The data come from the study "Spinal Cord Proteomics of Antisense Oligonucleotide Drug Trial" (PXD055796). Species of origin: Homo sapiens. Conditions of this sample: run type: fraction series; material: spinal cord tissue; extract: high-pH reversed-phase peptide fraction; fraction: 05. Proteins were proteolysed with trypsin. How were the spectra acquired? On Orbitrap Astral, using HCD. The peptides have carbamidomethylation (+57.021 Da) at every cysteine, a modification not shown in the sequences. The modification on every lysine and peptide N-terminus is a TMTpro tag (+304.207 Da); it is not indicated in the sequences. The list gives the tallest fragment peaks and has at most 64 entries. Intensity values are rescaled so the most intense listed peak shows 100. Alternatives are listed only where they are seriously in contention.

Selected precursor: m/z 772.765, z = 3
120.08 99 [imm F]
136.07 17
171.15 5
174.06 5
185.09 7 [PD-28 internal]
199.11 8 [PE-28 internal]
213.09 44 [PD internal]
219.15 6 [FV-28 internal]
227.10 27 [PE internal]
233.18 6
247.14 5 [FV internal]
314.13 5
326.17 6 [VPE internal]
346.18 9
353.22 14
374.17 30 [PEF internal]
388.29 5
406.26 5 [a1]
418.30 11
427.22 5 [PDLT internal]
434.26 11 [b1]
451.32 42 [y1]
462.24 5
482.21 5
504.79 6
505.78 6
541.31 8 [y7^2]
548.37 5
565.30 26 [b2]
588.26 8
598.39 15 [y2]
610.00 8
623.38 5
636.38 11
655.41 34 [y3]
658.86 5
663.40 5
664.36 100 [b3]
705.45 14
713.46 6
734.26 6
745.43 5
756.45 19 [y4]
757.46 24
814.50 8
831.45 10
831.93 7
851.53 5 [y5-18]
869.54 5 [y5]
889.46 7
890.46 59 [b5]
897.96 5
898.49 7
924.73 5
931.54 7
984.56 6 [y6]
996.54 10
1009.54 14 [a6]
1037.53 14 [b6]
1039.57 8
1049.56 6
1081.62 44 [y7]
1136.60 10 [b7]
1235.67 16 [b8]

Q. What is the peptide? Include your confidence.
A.
- EMVPEFVVPDLTGFK, 99%

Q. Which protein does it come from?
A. Large ribosomal subunit protein mL41 (MRPL41, Q8IXM3), residues 55 to 69.

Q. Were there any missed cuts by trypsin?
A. Missed sites: 0.

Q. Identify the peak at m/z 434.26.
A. You are looking at b1 at m/z 434.26, which corresponds to the first residue (E), charge 1+.

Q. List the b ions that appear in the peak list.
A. b1, b2, b3, b5, b6, b7 and b8.